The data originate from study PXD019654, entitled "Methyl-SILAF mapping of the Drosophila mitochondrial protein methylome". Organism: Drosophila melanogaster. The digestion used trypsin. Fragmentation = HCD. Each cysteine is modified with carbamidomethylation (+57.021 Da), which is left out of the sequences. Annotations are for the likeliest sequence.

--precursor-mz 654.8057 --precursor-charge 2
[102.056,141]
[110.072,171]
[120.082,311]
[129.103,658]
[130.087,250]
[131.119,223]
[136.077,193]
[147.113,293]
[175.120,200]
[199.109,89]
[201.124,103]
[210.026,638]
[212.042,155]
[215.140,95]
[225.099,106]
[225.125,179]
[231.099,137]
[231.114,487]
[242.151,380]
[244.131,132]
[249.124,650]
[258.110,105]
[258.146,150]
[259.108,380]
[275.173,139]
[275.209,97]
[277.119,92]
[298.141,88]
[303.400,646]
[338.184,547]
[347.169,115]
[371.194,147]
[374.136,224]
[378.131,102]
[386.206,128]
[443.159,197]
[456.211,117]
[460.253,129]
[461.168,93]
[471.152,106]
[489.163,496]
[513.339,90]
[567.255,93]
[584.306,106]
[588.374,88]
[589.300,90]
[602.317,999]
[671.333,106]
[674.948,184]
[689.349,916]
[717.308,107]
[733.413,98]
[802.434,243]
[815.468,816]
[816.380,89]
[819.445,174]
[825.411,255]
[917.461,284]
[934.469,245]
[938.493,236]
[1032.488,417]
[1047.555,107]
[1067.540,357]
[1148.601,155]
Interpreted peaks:
mz,ion
147.113,y1 +K
275.173,y2 +Q
602.317,y5 +PTE
689.349,y6 +S
802.434,y7 +L
917.461,y8 +D
1032.488,y9 +D
277.119,b2 +EF
129.103,y1-H2O
130.087,y1-NH3
258.146,y2-NH3
386.206,y3-H2O
584.306,y5-H2O
671.333,y6-H2O
259.108,b2-H2O
374.136,b3-H2O
489.163,b4-H2O
102.056,a1
249.124,a2
378.131,int FDD
456.211,int PTEQ
120.082,imm F
Top hit: EFDDLSPTEQK
Conf.: near certain
Modifications: none
Precursor mass error: +6.7 ppm
Matched intensity: 45%
From protein: Calcium-transporting ATPase sarcoplasmic/endoplasmic reticulum type (SERCA, P22700)
Position in protein: 657-667
Protein's organism: Drosophila melanogaster
Order taken from the database: E1-F2, P7-E9
Likely co-fragmented peptide: DKTEDQVTIDCAEAIKK, 3+, precursor 655.33. Ions: b2 244.131, y2 275.209, y5 588.374, b6 717.308, b7 816.380, y7 819.445, y8 934.469, y9 1047.555, y10 1148.601